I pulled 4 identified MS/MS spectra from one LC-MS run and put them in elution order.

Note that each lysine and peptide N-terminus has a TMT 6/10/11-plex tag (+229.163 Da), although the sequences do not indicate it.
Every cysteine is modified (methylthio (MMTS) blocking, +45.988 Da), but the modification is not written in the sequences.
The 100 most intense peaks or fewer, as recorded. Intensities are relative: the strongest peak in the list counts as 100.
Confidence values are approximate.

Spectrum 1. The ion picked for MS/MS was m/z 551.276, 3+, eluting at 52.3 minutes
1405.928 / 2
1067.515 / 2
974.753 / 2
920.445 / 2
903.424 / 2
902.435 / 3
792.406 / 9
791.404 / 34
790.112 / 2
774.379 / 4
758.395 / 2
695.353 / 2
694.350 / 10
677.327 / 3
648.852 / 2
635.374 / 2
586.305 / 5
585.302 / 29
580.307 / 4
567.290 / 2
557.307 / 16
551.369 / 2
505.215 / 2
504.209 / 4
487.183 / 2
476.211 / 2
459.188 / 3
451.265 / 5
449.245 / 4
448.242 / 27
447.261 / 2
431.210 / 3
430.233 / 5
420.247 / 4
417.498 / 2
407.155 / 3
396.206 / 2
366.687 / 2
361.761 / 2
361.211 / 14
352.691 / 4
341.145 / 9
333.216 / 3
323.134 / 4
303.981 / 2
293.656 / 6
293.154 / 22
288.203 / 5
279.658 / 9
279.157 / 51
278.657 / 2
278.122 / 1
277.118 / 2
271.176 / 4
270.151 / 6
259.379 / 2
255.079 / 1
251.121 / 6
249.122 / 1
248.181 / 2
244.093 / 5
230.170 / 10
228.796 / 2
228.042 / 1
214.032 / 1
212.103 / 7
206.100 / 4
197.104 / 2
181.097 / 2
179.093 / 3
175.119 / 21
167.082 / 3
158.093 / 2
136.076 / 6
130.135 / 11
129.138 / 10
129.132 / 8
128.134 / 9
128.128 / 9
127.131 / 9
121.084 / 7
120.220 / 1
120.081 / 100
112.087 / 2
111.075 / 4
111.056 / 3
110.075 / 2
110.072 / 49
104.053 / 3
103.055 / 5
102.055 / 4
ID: MSHFEPNEYIR [secure, 99%]
Backbone bonds with an ion: 10 of 10
From protein: Aconitate hydratase, mitochondrial (ACO2, G1TUX2)
Measured neutral mass: 1650.806 Da
Fragment annotation:
y1: 175.119
y2: 288.203
y3: 451.265
y4: 580.307
y5: 694.350
y6: 791.404
y6++: 396.206
y7: 920.445
y8: 1067.515
b1: 361.211
b2: 448.242
b3: 585.302
b3++: 293.154
b4++: 366.687
b5++: 431.210
y1-NH3: 158.093
y2-NH3: 271.176
y5-NH3: 677.327
y6-NH3: 774.379
y7-H2O: 902.435
y7-NH3: 903.424
b2-H2O: 430.233
b3-H2O: 567.290
a1: 333.216
a2: 420.247
a3: 557.307
int PN: 212.103
int NE: 244.093
int FE-CO: 249.122
int FE: 277.118
int EPN-H2O: 323.134
int EPN: 341.145
int NEY: 407.155
int PNEY: 504.209
immonium E: 102.055
immonium M: 104.053
immonium H: 110.072
immonium R-NH3: 112.087
immonium F: 120.081
immonium Y: 136.076
tag ion: 230.170
reporter ion: 127.131
reporter ion: 128.128
reporter ion: 128.134
reporter ion: 129.132
reporter ion: 129.138
reporter ion: 130.135
immonium H M+1: 111.075
immonium F M+1: 121.084
b3++ M+1: 293.656
b2 M+1: 449.245
int PNEY M+1: 505.215
b3 M+1: 586.305
y5 M+1: 695.353
y6 M+1: 792.406

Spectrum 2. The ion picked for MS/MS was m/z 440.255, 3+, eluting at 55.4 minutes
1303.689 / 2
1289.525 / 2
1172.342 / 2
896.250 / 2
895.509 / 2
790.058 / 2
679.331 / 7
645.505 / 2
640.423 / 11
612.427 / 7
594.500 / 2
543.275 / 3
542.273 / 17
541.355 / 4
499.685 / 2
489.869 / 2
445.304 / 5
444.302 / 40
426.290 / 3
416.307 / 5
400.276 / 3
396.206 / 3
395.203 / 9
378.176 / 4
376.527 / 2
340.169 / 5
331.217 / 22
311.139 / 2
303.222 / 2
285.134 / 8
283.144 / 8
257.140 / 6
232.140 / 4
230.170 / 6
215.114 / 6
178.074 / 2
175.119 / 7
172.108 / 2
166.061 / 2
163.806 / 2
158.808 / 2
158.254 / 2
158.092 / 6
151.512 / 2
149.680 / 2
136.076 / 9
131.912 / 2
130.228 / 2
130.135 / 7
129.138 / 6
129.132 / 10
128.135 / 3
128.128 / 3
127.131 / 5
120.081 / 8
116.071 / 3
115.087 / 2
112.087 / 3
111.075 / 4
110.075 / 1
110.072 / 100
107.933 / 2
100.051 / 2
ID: TLPVHFYGR [secure, 99%]
Backbone bonds with an ion: 8 of 8
From protein: Glycogen phosphorylase, muscle form (PYGM, P00489)
Measured neutral mass: 1317.743 Da
Fragment annotation:
y1: 175.119
y2: 232.140
y3: 395.203
y4: 542.273
y5: 679.331
y5++: 340.169
b1: 331.217
b2: 444.302
b3: 541.355
b4: 640.423
y1-NH3: 158.092
y2-NH3: 215.114
y3-NH3: 378.176
b2-H2O: 426.290
a1: 303.222
a2: 416.307
a4: 612.427
int HF-CO: 257.140
int FY-CO: 283.144
int HF: 285.134
int FY: 311.139
immonium H: 110.072
immonium R-NH3: 112.087
immonium F: 120.081
immonium Y: 136.076
tag ion: 230.170
reporter ion: 127.131
reporter ion: 128.128
reporter ion: 128.135
reporter ion: 129.132
reporter ion: 129.138
reporter ion: 130.135
immonium H M+1: 111.075
y3 M+1: 396.206
b2 M+1: 445.304
y4 M+1: 543.275

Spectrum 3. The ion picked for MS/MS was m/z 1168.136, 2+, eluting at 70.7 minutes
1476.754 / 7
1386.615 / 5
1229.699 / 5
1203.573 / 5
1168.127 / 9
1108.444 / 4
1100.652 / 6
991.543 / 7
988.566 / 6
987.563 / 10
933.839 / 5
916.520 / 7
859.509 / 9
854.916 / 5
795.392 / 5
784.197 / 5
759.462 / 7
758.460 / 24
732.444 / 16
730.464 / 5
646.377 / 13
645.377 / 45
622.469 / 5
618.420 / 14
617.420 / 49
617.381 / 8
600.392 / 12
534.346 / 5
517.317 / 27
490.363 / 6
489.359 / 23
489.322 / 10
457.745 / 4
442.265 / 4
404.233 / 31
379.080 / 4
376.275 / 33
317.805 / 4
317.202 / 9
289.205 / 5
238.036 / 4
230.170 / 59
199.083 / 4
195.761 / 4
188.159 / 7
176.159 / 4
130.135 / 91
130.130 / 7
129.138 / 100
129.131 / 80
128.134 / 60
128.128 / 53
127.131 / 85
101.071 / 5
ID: SSIQITGALEDQMN[Deamidated]QLK [secure, 99%]
Backbone bonds with an ion: 15 of 16
From protein: F-actin cross-linking protein (ACTN2, G1TEM1)
Measured neutral mass: 2334.257 Da
Fragment annotation:
y1: 376.275
y2: 489.359
y3: 617.420
y4: 732.444
y6: 991.543
y11: 1476.754
b1: 317.202
b2: 404.233
b3: 517.317
b4: 645.377
b5: 758.460
b6: 859.509
b7: 916.520
b8: 987.563
b9: 1100.652
b10: 1229.699
y3-NH3: 600.392
a1: 289.205
a3: 489.322
a4: 617.381
a5: 730.464
precursor++: 1168.127
int SIQI: 442.265
immonium Q: 101.071
tag ion: 230.170
reporter ion: 127.131
reporter ion: 128.128
reporter ion: 128.134
reporter ion: 129.131
reporter ion: 129.138
reporter ion: 130.130
reporter ion: 130.135
y2 M+1: 490.363
y3 M+1: 618.420
b4 M+1: 646.377
b5 M+1: 759.462
b8 M+1: 988.566

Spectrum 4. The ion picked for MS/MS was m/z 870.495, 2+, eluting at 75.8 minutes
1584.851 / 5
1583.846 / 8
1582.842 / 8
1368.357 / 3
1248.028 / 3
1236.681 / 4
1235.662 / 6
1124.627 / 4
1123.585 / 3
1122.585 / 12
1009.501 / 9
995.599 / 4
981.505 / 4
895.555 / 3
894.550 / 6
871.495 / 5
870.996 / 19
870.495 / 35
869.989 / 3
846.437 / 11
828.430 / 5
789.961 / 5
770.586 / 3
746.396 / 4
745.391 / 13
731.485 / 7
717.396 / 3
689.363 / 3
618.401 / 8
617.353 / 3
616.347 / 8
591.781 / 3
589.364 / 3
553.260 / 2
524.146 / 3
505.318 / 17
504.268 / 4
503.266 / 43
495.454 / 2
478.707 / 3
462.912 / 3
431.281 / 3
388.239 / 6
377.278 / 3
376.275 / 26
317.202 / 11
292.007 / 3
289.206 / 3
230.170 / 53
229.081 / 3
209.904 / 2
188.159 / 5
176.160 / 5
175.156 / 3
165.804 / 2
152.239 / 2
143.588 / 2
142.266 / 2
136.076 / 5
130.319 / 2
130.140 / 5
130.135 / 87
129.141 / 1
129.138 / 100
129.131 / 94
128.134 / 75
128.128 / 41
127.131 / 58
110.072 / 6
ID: SADIETYLLEK [secure, 99%]
Backbone bonds with an ion: 10 of 10
Measured neutral mass: 1738.975 Da
Fragment annotation:
y1: 376.275
y2: 505.318
y3: 618.401
y4: 731.485
y5: 894.550
y6: 995.599
b1: 317.202
b2: 388.239
b3: 503.266
b4: 616.347
b5: 745.391
b6: 846.437
b7: 1009.501
b8: 1122.585
b9: 1235.662
b6-H2O: 828.430
a1: 289.206
a5: 717.396
a7: 981.505
precursor++: 870.495
immonium Y: 136.076
tag ion: 230.170
reporter ion: 127.131
reporter ion: 128.128
reporter ion: 128.134
reporter ion: 129.131
reporter ion: 129.138
reporter ion: 129.141
reporter ion: 130.135
reporter ion: 130.140
y1 M+1: 377.278
b3 M+1: 504.268
b4 M+1: 617.353
b5 M+1: 746.396
precursor++ M+1: 870.996
precursor++ M+2: 871.495
y5 M+1: 895.555
b8 M+1: 1123.585

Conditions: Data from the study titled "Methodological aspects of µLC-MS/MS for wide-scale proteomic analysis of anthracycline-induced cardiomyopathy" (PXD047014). The biological source of the sample is Oryctolagus cuniculus. For digestion, trypsin was used. Data were collected with HCD fragmentation on Q Exactive.